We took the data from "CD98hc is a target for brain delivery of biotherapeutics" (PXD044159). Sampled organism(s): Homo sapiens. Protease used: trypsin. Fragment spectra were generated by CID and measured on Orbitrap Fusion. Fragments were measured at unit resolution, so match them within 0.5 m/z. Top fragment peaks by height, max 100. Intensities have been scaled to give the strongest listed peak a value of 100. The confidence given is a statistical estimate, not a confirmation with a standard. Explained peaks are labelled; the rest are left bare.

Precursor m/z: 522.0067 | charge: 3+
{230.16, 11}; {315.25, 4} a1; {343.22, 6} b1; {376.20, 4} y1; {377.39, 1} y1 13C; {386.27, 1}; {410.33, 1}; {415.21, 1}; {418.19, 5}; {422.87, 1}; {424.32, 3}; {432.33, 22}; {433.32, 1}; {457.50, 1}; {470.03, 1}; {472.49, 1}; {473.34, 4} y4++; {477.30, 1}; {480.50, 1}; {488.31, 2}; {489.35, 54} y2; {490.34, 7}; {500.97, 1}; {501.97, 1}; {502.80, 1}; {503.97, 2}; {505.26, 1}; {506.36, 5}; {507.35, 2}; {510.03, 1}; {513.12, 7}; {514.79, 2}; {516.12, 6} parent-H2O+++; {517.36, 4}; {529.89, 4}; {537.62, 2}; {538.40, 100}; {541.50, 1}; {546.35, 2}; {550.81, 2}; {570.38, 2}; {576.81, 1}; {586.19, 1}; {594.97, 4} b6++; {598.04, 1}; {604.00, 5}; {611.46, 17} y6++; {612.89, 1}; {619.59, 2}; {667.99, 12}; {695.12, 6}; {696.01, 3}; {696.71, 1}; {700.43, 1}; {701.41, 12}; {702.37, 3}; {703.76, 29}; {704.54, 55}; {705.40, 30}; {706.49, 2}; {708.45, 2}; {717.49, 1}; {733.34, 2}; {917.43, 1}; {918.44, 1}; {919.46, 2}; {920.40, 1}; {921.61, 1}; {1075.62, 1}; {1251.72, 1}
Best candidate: [TMT6plex]-IM[Oxidation]EK[TMT6plex]VIK[TMT6plex]
Probability correct: 0.65
Alternative assignments: [TMT6plex]-IM[Oxidation]K[TMT6plex]DLIK[TMT6plex] - 0.10; something unlisted - 0.25
More than one sequence is compatible with the scan.